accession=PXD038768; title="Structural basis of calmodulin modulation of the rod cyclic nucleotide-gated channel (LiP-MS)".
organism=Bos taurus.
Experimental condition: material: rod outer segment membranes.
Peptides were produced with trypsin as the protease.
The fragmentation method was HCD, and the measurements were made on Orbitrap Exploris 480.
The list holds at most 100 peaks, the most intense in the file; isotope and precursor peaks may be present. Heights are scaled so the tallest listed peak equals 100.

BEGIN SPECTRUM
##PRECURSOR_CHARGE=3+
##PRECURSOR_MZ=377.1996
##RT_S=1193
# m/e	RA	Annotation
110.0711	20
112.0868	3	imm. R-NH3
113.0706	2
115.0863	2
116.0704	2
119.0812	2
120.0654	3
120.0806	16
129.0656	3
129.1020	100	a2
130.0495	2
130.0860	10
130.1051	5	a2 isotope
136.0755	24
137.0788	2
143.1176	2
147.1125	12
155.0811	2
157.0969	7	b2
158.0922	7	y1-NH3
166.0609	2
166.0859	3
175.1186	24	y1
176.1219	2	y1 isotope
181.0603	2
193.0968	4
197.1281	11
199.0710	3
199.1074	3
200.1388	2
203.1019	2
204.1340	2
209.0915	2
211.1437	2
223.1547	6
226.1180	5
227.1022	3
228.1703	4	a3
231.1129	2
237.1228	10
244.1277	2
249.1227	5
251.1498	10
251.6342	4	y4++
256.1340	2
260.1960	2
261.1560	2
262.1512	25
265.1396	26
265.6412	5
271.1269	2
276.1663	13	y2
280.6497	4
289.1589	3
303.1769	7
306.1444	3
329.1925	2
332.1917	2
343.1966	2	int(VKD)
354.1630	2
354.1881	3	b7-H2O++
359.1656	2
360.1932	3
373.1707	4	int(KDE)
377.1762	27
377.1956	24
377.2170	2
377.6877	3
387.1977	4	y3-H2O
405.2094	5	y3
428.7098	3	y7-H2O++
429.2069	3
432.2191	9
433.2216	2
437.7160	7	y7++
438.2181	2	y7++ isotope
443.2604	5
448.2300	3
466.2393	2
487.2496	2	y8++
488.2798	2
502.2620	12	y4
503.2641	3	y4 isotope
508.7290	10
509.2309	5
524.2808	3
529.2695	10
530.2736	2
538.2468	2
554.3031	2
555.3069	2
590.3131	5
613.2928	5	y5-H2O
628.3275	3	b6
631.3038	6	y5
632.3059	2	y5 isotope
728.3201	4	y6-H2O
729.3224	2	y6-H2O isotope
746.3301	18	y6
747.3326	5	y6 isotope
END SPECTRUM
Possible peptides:
#1 GVVKDEPETR - 0.99
Modifications: none; Theoretical neutral mass: 1128.5775 Da; Explained intensity: 39%; Measured neutral mass: 1128.577 Da; Residues the ladder does not order: G1-V2